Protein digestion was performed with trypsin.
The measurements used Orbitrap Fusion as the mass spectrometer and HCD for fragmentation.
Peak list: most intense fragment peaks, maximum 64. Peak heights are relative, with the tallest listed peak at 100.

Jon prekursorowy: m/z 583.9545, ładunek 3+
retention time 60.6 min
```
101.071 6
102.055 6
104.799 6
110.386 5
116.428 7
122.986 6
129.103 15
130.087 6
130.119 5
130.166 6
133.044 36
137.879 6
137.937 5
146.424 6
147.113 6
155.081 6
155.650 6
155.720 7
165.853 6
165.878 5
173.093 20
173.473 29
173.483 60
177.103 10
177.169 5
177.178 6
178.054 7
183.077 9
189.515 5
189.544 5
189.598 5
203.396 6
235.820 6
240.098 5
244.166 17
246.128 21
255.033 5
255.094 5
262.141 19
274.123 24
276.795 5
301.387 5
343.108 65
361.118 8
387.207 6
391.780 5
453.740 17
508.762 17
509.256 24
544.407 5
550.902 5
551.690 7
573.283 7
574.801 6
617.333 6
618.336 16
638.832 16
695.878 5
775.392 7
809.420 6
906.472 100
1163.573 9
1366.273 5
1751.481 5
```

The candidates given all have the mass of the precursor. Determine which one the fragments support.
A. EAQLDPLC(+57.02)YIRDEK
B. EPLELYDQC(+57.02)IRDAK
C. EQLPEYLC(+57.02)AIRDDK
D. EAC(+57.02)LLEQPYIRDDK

The peptide is EAC(+57.02)LLEQPYIRDDK (D). Matching the b and y ions to the spectrum gives 2 for A, 1 for B, 2 for C and 9 for D.

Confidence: 0.99
Marked peaks: 147.113 (y1), 262.141 (y2), 809.420 (y6), 906.472 (y7), 453.740 (y7^2), 1163.573 (y9), 638.832 (y10^2), 775.392 (y12^2), 361.118 (b3), 129.103 (y1-H2O), 130.087 (y1-NH3), 508.762 (y8-H2O^2), 509.256 (y8-NH3^2), 573.283 (y9-H2O^2), 183.077 (b2-H2O), 343.108 (b3-H2O), 102.055 (a1), 173.093 (a2), 246.128 (int C(+57.02)L-CO), 274.123 (int C(+57.02)L), 387.207 (int C(+57.02)LL), 101.071 (Q immonium), 133.044 (C(cam) immonium)